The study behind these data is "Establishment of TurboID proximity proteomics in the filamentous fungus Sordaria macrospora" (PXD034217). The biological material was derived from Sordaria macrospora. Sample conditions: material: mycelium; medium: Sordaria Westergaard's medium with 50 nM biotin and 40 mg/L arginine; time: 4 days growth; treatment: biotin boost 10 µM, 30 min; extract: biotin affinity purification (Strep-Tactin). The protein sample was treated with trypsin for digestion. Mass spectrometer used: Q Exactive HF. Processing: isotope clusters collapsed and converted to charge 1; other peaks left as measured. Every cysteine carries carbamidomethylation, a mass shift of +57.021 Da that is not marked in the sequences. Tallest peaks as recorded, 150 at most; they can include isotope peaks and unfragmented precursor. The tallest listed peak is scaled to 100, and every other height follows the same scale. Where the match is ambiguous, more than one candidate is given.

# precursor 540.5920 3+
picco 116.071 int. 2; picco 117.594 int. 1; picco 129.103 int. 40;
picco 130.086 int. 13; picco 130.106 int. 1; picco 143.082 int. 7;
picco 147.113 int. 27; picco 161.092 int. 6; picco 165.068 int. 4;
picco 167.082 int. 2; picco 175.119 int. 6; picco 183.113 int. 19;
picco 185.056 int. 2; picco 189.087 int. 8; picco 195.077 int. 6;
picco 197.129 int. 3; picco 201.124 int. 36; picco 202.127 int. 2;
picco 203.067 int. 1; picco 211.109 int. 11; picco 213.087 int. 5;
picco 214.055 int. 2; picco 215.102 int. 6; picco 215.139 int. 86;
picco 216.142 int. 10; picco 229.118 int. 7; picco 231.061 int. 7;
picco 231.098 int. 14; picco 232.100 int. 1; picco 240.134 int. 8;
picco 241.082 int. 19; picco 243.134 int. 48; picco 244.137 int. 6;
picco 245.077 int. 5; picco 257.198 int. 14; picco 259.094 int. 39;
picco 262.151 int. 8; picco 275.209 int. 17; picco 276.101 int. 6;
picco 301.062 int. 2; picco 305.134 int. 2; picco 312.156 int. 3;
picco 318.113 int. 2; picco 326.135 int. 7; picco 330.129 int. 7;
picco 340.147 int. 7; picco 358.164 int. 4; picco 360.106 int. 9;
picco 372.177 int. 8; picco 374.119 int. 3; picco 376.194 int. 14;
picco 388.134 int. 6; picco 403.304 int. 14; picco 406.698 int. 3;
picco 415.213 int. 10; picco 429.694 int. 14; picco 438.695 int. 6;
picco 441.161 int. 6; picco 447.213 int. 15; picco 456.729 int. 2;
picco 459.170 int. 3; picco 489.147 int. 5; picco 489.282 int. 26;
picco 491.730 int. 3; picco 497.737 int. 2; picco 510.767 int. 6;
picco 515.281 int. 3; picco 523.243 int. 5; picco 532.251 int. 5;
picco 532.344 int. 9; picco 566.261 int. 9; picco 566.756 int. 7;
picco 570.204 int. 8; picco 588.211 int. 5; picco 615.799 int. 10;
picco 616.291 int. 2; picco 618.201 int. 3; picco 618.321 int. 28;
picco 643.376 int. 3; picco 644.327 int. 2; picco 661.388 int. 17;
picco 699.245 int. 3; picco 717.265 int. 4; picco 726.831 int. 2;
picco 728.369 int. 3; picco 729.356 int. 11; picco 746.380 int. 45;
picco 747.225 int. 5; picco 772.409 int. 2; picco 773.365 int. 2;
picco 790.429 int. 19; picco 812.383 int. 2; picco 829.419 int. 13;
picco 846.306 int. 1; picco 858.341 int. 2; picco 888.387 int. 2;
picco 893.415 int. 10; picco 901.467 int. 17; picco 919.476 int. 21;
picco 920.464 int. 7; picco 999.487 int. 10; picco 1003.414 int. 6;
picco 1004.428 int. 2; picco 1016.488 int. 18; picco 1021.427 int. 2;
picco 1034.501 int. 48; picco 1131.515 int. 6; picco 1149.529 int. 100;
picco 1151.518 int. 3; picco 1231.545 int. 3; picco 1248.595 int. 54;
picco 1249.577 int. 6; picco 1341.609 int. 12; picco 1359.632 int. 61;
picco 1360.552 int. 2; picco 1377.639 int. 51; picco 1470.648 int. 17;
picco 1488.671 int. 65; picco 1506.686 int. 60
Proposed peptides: {"IEEVDDEEEEKKK": "99%"}
Mods: none
Molecular formula: C67H110N16O30
Calculated monoisotopic mass: 1618.7574 Da
Intensity explained: 69%
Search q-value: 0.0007
Protein match: Histidine kinase/HSP90-like ATPase domain-containing protein (SMACR_04445, A0A8S8ZWW4)
Organism: Sordaria macrospora
Precursor neutral mass: 1618.754 Da
Order taken from the database: none
Marked peaks:
- y_9, 1149.529
- a_2, 215.139
- y_12-H2O, 1488.671
- y_11-H2O, 1359.632
- y_12, 1506.686
- y_10, 1248.595
- y_11, 1377.639
- b_2, 243.134
- y_8, 1034.501
- y_1-H2O, 129.103
- internal EE, 259.094
- internal EV-CO, 201.124
- y_1, 147.113
- y_7, 919.476
- internal EE-H2O, 241.082
- y_6, 790.429
- y_8-H2O, 1016.488
- y_2, 275.209
- y_7-H2O, 901.467
- y_5, 661.388
- y_2-H2O, 257.198
- y_3, 403.304
- internal EE-CO, 231.098
- y_1-NH3, 130.086
- internal EV-H2O, 211.109
- a_2 iso1, 216.142
- y_10-H2O++, 615.799
- y_4, 532.344
- internal DDE, 360.106
- y_9-H2O++, 566.261
- b_3, 372.177
- internal EV, 229.118
- internal VDD, 330.129
- internal DD, 231.061
- internal VD, 215.102
- internal EEE, 388.134
- b_2 iso1, 244.137
- y_9-H2O, 1131.515
- internal DDEE, 489.147
- internal DE, 245.077
- internal EEV, 358.164
- internal EEKK, 515.281
- internal EVDD, 459.170
- y_5-H2O, 643.376
- internal DEE, 374.119
- internal EV-CO iso1, 202.127
- y_10-NH3++, 616.291
- y_1-H2O iso1, 130.106
- internal EE-CO iso1, 232.100
- internal DD-CO, 203.067